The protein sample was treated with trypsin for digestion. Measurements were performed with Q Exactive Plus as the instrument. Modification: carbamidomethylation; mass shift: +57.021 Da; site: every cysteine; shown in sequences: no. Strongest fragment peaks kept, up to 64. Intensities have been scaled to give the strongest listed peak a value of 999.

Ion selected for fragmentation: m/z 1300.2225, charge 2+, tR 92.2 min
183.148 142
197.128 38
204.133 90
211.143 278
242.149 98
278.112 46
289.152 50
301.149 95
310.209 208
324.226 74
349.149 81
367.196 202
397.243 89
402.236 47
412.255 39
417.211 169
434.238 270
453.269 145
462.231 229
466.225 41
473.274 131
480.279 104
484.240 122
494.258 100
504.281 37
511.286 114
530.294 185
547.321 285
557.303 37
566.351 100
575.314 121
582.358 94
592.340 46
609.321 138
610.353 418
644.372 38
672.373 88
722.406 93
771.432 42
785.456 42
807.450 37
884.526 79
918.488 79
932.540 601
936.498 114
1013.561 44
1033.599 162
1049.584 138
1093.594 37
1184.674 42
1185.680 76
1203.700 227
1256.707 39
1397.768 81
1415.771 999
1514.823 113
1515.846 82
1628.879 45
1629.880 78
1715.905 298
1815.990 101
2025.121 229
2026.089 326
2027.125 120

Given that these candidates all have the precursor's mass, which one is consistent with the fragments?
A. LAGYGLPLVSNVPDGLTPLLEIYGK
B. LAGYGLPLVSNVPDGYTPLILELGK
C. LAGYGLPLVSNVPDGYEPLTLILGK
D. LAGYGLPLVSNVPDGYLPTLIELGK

It is A, LAGYGLPLVSNVPDGLTPLLEIYGK.

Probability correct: 0.99
Identified fragments:
mz,ion
204.133,y2
367.196,y3
480.279,y4
609.321,y5
722.406,y6
932.540,y8
1033.599,y9
1203.700,y11
1415.771,y13
1514.823,y14
1628.879,y15
1715.905,y16
2025.121,y19
242.149,b3
462.231,b5
575.314,b6
672.373,b7
785.456,b8
884.526,b9
1184.674,b12
1185.680,y11-H2O
1397.768,y13-H2O
557.303,b6-H2O
434.238,a5
547.321,a6
644.372,a7
183.148,internal LP-CO
197.128,internal VP
211.143,internal LP
278.112,internal GYG
301.149,internal VSN
310.209,internal PLV
324.226,internal LPL
349.149,internal AGYG
397.243,internal PLVS
453.269,internal PLLE
484.240,internal PDGLT
511.286,internal PLVSN
566.351,internal PLLEI
610.353,internal PLVSNV
1629.880,y15 iso1